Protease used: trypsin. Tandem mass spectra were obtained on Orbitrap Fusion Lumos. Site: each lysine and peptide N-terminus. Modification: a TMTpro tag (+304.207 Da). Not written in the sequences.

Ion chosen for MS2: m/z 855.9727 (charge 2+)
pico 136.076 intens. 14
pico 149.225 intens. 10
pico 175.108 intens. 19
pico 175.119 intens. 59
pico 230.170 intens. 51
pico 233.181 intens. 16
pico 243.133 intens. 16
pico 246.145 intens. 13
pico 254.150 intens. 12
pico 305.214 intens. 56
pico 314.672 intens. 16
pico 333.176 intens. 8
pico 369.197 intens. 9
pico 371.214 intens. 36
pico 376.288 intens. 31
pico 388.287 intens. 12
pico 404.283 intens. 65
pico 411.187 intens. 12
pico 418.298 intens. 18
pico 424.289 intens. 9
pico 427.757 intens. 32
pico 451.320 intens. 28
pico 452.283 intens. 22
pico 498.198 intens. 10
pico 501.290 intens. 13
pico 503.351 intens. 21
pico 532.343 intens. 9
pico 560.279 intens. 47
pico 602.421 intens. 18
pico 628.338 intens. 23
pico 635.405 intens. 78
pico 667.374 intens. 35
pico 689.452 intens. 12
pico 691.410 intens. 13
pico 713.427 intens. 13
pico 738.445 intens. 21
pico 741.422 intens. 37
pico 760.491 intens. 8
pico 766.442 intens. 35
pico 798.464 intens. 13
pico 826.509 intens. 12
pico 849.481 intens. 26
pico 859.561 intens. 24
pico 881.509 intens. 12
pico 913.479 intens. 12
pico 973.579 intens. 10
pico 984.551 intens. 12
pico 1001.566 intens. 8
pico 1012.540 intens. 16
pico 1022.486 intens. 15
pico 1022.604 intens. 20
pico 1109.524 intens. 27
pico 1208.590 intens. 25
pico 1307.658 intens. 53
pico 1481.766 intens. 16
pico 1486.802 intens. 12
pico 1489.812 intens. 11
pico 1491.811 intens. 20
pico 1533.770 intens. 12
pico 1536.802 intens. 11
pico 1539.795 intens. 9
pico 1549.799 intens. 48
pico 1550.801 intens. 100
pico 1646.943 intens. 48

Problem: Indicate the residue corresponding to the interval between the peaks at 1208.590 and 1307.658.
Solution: Between the peaks lies a gap of 99.068, matching valine (V), for which the residue mass is 99.068.

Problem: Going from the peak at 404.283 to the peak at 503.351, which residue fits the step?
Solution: Gap: 99.068 | Match: valine (V) | Residue mass: 99.068

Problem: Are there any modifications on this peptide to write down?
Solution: No, nothing to report.

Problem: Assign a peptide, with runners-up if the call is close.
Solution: VVVSAVYEGGAAER [0.99]

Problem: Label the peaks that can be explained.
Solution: 404.283 = b1+, 175.119 = y1+, 305.214 = cleaved tag, 1307.658 = y13+, 560.279 = y6+, 376.288 = a1+, 1109.524 = y11+, 1208.590 = y12+, 859.561 = b6+, 503.351 = b2+, 602.421 = b3+, 1022.486 = y10+, 136.076 = imm. Y, 689.452 = b4+, 760.491 = b5+

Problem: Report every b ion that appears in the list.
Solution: b1, b2, b3, b4, b5 and b6.

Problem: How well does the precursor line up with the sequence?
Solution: Computed m/z 855.9709, giving +2.1 ppm error.